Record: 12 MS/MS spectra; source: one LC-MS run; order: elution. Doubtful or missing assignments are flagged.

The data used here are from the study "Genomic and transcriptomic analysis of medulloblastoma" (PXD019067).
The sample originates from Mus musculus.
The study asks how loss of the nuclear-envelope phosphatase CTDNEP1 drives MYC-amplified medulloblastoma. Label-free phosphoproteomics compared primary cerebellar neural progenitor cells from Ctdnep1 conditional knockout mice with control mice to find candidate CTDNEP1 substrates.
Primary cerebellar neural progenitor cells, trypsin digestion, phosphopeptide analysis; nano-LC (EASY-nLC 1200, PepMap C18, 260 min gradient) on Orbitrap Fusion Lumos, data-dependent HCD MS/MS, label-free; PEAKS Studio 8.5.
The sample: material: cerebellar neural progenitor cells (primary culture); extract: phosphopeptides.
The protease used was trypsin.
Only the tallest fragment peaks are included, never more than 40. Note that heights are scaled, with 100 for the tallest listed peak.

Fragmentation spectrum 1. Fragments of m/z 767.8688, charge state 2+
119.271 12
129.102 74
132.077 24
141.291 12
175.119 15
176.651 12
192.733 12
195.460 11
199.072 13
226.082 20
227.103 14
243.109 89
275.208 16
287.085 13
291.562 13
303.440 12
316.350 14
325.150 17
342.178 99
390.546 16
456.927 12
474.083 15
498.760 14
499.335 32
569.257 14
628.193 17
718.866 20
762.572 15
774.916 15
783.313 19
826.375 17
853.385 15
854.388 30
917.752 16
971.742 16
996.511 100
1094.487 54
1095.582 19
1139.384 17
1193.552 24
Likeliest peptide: NQVVPESDS(ph)PVKR
How sure: 0.65
Not ruled out: NQVVPES(ph)DSPVKR (0.25)
Too few site-determining ions to place the modification firmly.
Peak labels for the first candidate:
y1: 175.119
b2-NH3: 226.082
PE internal: 227.103
b2: 243.109
b3-NH3: 325.150
b3: 342.178
y9-H3PO4++: 498.760
y4: 499.335
y9-H3PO4: 996.511
y9: 1094.487
y10-H3PO4: 1095.582
y10: 1193.552

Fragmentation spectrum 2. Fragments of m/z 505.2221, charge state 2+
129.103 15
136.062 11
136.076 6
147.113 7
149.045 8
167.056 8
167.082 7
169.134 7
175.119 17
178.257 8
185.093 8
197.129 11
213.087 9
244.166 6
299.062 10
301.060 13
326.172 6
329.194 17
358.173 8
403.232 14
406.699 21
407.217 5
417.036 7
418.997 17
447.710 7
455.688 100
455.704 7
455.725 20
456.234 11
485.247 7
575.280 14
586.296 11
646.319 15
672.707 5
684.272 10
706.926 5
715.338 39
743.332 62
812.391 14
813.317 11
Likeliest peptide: VPS(ph)AGDVER
How sure: 0.99
Peak labels:
a2: 169.134
y1: 175.119
b2: 197.129
y7-H3PO4++: 358.173
y3: 403.232
y8-H3PO4++: 406.699
y8++: 455.688
prec-H3PO4++: 456.234
y5: 575.280
y6: 646.319
y7-H3PO4: 715.338
y8-H3PO4: 812.391
y7: 813.317

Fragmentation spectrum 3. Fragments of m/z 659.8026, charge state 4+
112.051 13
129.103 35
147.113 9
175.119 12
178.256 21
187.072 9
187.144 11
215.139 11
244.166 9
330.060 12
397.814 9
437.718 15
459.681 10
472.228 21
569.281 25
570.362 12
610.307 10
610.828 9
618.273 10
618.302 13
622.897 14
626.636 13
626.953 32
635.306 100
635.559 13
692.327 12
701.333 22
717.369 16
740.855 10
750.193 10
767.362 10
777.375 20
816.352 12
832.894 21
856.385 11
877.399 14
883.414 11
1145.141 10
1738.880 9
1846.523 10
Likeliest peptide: RNEAFVC(cam)KPDPSPPS(ph)PSEEEKR
How sure: 0.90
Peak labels:
y1: 175.119
y7++: 437.718
y8-H3PO4++: 472.228
y10-H3PO4++: 569.281
y10++: 618.273
b5: 618.302
prec-H3PO4++++: 635.306
prec-H3PO4++++ M+1: 635.559
b12-H2O++: 692.327
b12++: 701.333
b6: 717.369
b13-H2O++: 740.855
y14-H3PO4++: 767.362
y6: 777.375
y14++: 816.352
b15-H3PO4++: 832.894
b7: 877.399

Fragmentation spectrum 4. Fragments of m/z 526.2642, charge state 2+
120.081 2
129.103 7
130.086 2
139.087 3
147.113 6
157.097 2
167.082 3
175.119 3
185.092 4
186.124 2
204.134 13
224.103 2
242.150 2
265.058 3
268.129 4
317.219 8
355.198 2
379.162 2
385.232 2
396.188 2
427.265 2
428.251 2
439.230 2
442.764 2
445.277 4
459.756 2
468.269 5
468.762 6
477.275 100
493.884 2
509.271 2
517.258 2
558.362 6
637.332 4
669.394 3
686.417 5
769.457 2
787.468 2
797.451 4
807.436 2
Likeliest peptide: S(ph)PTQLQLGK
How sure: 0.99
Peak labels:
y1-H2O: 129.103
y1-NH3: 130.086
y1: 147.113
b2-H3PO4: 167.082
y2-H2O: 186.124
y2: 204.134
QL internal: 242.150
b2: 265.058
b3-H3PO4: 268.129
y3: 317.219
y7-H2O++: 385.232
b4-H3PO4: 396.188
y4-H2O: 427.265
y4-NH3: 428.251
y8++: 442.764
y4: 445.277
prec-H3PO4++: 477.275
b5-H3PO4: 509.271
prec-H2O++: 517.258
y5: 558.362
b6-H3PO4: 637.332
y6-NH3: 669.394
y6: 686.417
y7-H2O: 769.457
y7: 787.468
b8-H3PO4: 807.436

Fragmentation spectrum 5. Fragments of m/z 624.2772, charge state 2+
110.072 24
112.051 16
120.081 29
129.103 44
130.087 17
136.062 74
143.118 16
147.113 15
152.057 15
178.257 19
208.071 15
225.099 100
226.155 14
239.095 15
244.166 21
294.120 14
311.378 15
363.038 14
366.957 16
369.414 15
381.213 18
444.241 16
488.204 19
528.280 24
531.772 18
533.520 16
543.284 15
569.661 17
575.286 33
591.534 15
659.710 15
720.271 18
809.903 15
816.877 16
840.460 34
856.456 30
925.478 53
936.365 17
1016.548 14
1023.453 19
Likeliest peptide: SHS(ph)SIQFSFK
How sure: 0.98
Peak labels:
imm H: 110.072
imm F: 120.081
y1-H2O: 129.103
y1-NH3: 130.087
y1: 147.113
b2: 225.099
b3-H3PO4: 294.120
y3: 381.213
y4: 528.280
y9-H3PO4++: 531.772
prec-H3PO4++: 575.286
b6: 720.271
y7: 856.456
y8-H3PO4: 925.478
b8-H2O: 936.365
y8: 1023.453

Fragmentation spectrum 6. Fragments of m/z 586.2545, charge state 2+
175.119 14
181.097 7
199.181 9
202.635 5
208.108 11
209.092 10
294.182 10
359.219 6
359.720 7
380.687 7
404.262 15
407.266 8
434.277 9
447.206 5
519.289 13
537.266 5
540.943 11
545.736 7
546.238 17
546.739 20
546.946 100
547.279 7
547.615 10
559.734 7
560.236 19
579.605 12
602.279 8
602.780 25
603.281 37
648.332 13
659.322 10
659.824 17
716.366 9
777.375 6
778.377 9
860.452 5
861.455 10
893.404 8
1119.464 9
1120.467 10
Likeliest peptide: S(ph)QEVEDKTR
How sure: 0.85
Peak labels:
y1: 175.119
y3: 404.262
y4: 519.289
prec-H3PO4++: 537.266
y5: 648.332

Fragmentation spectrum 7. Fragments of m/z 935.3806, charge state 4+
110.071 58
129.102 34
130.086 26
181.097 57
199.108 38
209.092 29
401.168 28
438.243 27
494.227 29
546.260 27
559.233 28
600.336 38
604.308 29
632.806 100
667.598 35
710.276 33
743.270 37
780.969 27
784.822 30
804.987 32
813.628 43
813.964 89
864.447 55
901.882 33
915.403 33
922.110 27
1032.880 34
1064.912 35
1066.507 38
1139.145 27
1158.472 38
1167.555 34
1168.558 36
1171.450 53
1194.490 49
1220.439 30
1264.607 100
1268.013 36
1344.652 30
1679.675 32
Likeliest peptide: EPPDHGELGS(ph)HHC(cam)QDHSDEETPTSDELEQFAK
How sure: 0.25
Not ruled out: EPPDHGELGSHHC(cam)QDHSDEET(ph)PTSDELEQFAK (0.20); EPPDHGELGSHHC(cam)QDHS(ph)DEETPTSDELEQFAK (0.15)
Too few site-determining ions to place the modification firmly.
Peak labels for the first candidate:
imm H: 110.071
y1-H2O: 129.102
y1-NH3: 130.086
a2: 199.108
b2-H2O: 209.092
PTSD internal: 401.168
y5-H2O: 604.308
y11++: 632.806
y7: 864.447
y9: 1066.507
y10: 1167.555
y10 M+1: 1168.558
y11: 1264.607

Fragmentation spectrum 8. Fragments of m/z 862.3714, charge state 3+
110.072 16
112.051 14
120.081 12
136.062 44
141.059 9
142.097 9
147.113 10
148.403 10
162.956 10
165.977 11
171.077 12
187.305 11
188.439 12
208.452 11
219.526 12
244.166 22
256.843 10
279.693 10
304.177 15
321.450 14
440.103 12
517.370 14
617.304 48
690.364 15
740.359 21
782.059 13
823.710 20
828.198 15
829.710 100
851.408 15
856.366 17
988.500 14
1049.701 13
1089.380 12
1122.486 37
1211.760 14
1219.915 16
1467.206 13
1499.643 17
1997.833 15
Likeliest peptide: RFPTDYASTSEDEFGSNRNS(ph)PK
How sure: 0.80
Not ruled out: RFPTDYASTSEDEFGS(ph)NRNSPK (0.10)
Too few site-determining ions to place the modification firmly.
Peak labels for the first candidate:
imm F: 120.081
y1: 147.113
y2: 244.166
b2: 304.177
b5: 617.304
prec-H3PO4+++: 829.710
b7: 851.408
prec-H2O+++: 856.366
y9-H3PO4: 988.500
b20-H3PO4++: 1122.486
b13: 1499.643

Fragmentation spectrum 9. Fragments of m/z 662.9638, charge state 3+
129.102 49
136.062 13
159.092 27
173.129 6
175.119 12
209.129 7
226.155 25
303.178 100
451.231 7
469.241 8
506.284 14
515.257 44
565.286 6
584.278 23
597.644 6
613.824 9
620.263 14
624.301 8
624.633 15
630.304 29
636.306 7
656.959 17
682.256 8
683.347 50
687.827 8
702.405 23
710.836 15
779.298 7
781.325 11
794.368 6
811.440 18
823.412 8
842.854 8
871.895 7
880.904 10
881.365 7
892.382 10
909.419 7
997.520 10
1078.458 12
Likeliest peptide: KPSSS(ph)PDLWKVS(ph)PDQR
How sure: 0.65
Not ruled out: KPS(ph)SSPDLWKVS(ph)PDQR (0.25); KPSS(ph)SPDLWKVS(ph)PDQR (0.10)
Too few site-determining ions to place the modification firmly.
Peak labels for the first candidate:
imm W: 159.092
y1: 175.119
b2-NH3: 209.129
b2: 226.155
y2: 303.178
b5-H3PO4: 469.241
y4: 515.257
y5-H3PO4: 584.278
y15+++: 620.263
prec-H3PO4+++: 630.304
prec-H2O+++: 656.959
y5: 682.256
y6-H3PO4: 683.347
b12-H3PO4++: 687.827
y11++: 710.836
b7: 779.298
y6: 781.325
y7-H3PO4: 811.440
b14++: 842.854
y15-H3PO4++: 880.904
y14++: 881.365
b8: 892.382
y7: 909.419
y8-H3PO4: 997.520
b9: 1078.458

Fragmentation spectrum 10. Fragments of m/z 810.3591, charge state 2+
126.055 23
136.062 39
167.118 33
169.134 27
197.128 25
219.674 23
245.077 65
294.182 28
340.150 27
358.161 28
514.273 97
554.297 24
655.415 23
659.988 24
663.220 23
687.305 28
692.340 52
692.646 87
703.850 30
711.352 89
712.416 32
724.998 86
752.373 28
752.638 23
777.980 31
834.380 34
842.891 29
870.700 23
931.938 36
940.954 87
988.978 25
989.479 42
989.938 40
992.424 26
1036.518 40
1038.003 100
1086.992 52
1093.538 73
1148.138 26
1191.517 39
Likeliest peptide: EDLAGPDIGAS(ph)PQGGR
How sure: 0.90
Peak labels:
b2: 245.077
b3-H2O: 340.150
b3: 358.161
y5: 514.273
y8-H3PO4: 711.352
y11-H3PO4: 1036.518
y12-H3PO4: 1093.538
y12: 1191.517

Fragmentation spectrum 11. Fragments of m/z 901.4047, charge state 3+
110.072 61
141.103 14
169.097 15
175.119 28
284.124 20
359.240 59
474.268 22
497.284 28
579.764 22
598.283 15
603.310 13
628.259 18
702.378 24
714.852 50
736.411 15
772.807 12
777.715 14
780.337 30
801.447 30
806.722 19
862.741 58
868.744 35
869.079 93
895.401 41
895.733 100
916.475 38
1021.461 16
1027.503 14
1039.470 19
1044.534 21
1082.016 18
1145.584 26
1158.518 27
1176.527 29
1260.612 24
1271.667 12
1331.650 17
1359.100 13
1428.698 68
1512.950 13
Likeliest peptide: EGSVS(ph)PKEDGAHPADTQDVVEDALR
How sure: 0.75
Not ruled out: EGS(ph)VSPKEDGAHPADTQDVVEDALR (0.20)
Too few site-determining ions to place the modification firmly.
Peak labels for the first candidate:
imm H: 110.072
PA-CO internal: 141.103
PA internal: 169.097
y1: 175.119
PAD internal: 284.124
y3: 359.240
y4: 474.268
PKEDGA internal: 598.283
y5: 603.310
PADTQD internal: 628.259
y6: 702.378
y13++: 714.852
y7: 801.447
prec-H3PO4+++: 868.744
prec-H3PO4+++ M+1: 869.079
prec-H2O+++: 895.401
prec-NH3+++: 895.733
y8: 916.475
y9-NH3: 1027.503
b11-H3PO4: 1039.470
y9: 1044.534
y20++: 1082.016
y10: 1145.584
b12-H3PO4: 1176.527
y11: 1260.612
y12: 1331.650
y13: 1428.698

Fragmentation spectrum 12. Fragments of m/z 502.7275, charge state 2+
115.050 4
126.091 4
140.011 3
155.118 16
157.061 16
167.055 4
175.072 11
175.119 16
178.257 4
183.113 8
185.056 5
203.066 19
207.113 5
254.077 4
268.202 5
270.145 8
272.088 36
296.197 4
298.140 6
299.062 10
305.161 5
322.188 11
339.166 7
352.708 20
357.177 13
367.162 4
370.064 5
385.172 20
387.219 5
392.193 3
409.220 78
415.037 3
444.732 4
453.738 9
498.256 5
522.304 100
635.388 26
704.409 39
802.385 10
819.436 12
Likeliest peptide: SDS(ph)LLSFR
How sure: 0.99
Peak labels:
a2: 175.072
y1: 175.119
b2-H2O: 185.056
b2: 203.066
b3-H3PO4: 272.088
y2-NH3: 305.161
y2: 322.188
y6-H3PO4++: 352.708
b3: 370.064
b4-H3PO4: 385.172
y3-NH3: 392.193
y3: 409.220
prec-H3PO4++: 453.738
b5-H3PO4: 498.256
y4: 522.304
y5: 635.388
y6-H3PO4: 704.409
y6: 802.385
y7-H3PO4: 819.436